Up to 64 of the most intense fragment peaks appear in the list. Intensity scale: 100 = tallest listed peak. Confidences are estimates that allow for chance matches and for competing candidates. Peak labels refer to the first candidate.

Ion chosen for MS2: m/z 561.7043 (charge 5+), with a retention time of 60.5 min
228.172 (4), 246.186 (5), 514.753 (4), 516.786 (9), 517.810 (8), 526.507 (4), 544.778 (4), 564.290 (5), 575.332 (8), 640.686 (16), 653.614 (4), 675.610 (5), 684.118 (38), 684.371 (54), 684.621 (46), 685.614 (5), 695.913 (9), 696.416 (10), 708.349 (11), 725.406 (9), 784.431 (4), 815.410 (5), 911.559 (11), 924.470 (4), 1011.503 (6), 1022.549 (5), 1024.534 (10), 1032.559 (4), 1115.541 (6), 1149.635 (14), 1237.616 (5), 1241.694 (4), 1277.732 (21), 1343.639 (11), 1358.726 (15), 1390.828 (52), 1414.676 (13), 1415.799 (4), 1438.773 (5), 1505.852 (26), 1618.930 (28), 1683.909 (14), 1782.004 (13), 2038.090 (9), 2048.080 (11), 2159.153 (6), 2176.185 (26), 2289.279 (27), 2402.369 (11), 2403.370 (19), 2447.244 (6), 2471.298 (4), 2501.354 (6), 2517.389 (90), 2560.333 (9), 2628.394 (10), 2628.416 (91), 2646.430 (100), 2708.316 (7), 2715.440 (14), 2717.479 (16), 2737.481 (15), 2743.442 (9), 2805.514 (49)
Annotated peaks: [(517.810, "y9 2+"), (1149.635, "y10 +D"), (575.332, "y10 2+"), (1277.732, "y11 +K"), (1390.828, "y12 +L"), (695.913, "y12 2+"), (1505.852, "y13 +D"), (1618.930, "y14 +I"), (1782.004, "y15 +Y"), (2048.080, "y17 +EH"), (1024.534, "y17 2+"), (2176.185, "y18 +K"), (2289.279, "y19 +L"), (2402.369, "y20 +L"), (2517.389, "y21 +D"), (2646.430, "y22 +E"), (1414.676, "b12"), (228.172, "y2-H2O"), (2159.153, "y18-NH3"), (2628.416, "y22-H2O"), (2715.440, "y23-H2O"), (1358.726, "y23-NH3 2+"), (696.416, "y12 2+ 13C"), (2403.370, "y20 13C")]
Peptide candidates: {"ASEDLLKEHYIDLKDRPFFAGLVK": "99%"}
Chemical formula: C130H202N32O37
Calculated mass: 2803.4909 Da
Precursor error: -2.0 ppm

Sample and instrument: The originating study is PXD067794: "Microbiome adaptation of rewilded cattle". The sample analysed here came from Bos taurus. The study examines the gut microbiome of a herd of rewilded cattle foraging on forest plants, grasses and seaweeds, using metagenomics, metaproteomics and plant DNA sequencing. Faecal samples from one collection period were analysed by metaproteomics to see which forages are digested and how microbial functions look. The peptides result from digestion with trypsin. Mass spectrometer: timsTOF Pro.